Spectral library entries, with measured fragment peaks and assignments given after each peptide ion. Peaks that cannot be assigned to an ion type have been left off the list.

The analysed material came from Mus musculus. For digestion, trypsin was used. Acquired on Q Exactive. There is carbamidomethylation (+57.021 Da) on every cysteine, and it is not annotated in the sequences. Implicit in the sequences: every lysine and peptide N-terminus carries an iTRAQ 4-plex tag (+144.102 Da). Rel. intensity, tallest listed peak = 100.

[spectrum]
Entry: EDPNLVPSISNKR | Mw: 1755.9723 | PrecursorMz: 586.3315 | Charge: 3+
MZ            norm. int.    label
-----------------------------------------
145.109       11            intact tag
158.092       3             y1-NH3
175.119       17            y1
185.092       3             int. PS
212.103       11            int. PN
246.157       8             a1
274.152       8             b1
325.187       10            int. PNL
327.130       2             int. DPN
381.240       2             y5++
389.179       42            b2
424.756       3             y6++
440.213       2             int. DPNL
464.278       2             y7-H2O++
464.772       2             y7-NH3++
473.284       39            y7++
486.231       5             b3
522.817       2             y8++
561.360       2             y3
572.281       4             a4
600.275       66            b4
631.366       2             y4-NH3
648.392       8             y4
684.910       3             y11++
685.363       14            a5
713.359       33            b5
761.477       3             y5
771.447       4             int. PSISNK
812.433       4             b6
831.485       2             y6-NH3
848.508       11            y6
928.537       13            y7-NH3
945.560       100           y7
1044.627      6             y8
1157.711      2             y9
P(correct): 0.99

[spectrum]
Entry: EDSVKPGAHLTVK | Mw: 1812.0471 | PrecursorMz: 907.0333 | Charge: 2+
MZ            norm. int.    label
-----------------------------------------
110.071       16            imm(H)
145.109       38            intact tag
246.156       12            a1
251.150       9             int. HL
274.152       14            b1
291.214       100           y1
363.178       25            int. PGAH
389.179       29            b2
390.283       39            y2
458.201       25            b3-H2O
459.305       20            int. SVK
476.211       34            b3
476.261       19            int. PGAHL
491.330       55            y3
536.797       12            b8++
547.285       12            a4
557.270       24            b4-H2O
574.334       7             int. DSVK
575.283       15            b4
577.310       16            int. PGAHLT
586.405       8             y4-H2O
604.412       26            y4
605.326       17            b9++
619.898       9             y9++
703.385       20            b11-H2O++
741.473       18            y5
819.484       29            a5
847.477       66            b5
948.576       13            y8-H2O
966.585       45            y8
1072.586      16            b8
1209.648      13            b9
P(correct): 0.99